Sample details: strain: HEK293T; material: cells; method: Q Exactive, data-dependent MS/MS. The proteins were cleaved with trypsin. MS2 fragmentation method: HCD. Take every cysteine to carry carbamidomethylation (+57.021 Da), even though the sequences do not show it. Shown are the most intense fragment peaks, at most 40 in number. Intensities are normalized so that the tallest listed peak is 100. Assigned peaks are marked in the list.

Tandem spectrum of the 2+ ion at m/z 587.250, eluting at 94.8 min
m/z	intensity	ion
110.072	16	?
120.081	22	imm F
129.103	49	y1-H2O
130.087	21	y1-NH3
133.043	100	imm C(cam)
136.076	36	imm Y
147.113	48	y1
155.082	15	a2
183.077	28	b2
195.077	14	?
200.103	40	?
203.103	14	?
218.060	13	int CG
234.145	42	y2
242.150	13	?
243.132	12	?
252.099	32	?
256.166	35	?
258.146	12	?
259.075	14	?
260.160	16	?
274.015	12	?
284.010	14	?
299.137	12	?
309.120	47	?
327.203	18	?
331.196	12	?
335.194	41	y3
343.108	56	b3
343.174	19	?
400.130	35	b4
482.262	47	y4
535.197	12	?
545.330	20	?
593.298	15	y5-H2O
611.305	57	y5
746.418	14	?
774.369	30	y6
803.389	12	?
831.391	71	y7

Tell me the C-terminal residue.
Lysine (K).

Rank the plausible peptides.
[Gln->pyro-Glu]-QACGYEFTSK 99%

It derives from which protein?
Cullin-2 (CUL2, Q13617), residues 463 to 472.